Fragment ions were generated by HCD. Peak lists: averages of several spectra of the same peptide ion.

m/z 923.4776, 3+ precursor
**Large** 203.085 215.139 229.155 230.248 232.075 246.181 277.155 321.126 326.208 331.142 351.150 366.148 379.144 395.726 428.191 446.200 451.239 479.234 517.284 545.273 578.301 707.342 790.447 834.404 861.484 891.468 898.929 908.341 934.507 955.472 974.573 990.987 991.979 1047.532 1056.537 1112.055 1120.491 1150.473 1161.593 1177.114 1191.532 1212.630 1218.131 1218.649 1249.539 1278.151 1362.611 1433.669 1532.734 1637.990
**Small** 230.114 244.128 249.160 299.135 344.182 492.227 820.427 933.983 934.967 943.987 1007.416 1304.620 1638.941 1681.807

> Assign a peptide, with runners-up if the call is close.
AMYLVELALEMC(cam)RDVLAPGGSFVVK
Confidence in the match: secure, 99%

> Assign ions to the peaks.
790.45,y8
366.15,b3
861.48,y9
545.27,int. PGGSFV
203.09,b2
479.23,b4
974.57,y10
395.73,y8(2+)
229.16,y2-NH3
891.47,b8
446.20,int. PGGSF
246.18,y2
707.34,b6
578.30,b5
451.24,a4
299.14,int. PGGS
820.43,b7

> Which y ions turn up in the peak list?
y2, y8, y9 and y10.

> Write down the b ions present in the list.
b2, b3, b4, b5, b6, b7 and b8.

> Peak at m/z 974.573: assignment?
That peak, m/z 974.573, is y10: the last 10 residues (LAPGGSFVVK), charge 1+.

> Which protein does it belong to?
Ribosomal RNA large subunit methyltransferase E (rlmE, P0C0R7), residues 140 to 164.